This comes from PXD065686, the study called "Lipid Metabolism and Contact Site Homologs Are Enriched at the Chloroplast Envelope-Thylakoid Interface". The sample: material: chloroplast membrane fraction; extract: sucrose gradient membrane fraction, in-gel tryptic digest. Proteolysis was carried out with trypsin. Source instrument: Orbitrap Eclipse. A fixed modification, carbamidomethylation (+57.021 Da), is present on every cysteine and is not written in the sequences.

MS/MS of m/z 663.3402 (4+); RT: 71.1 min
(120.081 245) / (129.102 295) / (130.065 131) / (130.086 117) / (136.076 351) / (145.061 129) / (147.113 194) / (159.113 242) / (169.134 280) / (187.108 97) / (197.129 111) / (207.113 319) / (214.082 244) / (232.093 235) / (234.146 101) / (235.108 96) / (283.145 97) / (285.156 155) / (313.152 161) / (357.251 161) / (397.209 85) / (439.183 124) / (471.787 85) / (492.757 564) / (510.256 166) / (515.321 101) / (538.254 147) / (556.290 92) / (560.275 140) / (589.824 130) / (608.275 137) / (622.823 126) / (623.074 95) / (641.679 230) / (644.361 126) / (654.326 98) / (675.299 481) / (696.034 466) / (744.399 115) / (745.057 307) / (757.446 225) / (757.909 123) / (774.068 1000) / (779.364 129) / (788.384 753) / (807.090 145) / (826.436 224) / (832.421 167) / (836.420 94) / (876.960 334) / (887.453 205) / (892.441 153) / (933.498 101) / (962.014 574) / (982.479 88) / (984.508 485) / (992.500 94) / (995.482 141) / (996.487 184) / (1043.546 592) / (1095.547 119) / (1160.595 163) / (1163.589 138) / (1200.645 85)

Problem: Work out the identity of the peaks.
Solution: 774.068: y21(3+); 1043.546: y19(2+); 962.014: y18(2+); 696.034: y19(3+); 136.076: immonium Y; 876.960: y16(2+); 207.113: int SF-CO; 745.057: y20(3+); 129.102: y1-H2O; 120.081: immonium F; 214.082: b3-H2O; 159.113: int SV-CO; 232.093: b3; 641.679: y18(3+); 757.446: y7; 826.436: y15(2+); 147.113: y1; 1160.595: y21(2+); 313.152: b4-H2O; 357.251: y3; 807.090: y22(3+); 995.482: b19-NH3(2+); 145.061: b2; 644.361: y6; 757.909: y14(2+); 130.086: y1-NH3; 933.498: y17(2+); 515.321: y5; 187.108: int SV; 235.108: int SF; 471.787: y9(2+); 1200.645: y11

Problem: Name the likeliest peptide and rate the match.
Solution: SGSVSFYGLTHQSVEEGKLESAPIK
Match confidence: high
Other possibilities: none found

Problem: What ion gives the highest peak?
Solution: Peak m/z 774.068 -> y21(3+): the last 21 residues (SFYGLTHQSVEEGKLESAPIK), charge 3+.

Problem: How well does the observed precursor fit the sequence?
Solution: The theoretical m/z is 663.3394, which gives an error of +1.2 ppm.

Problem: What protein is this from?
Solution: Uncharacterized protein (KIW84_050580, A0A9D4WIW2, Pisum sativum), residues 106 to 130.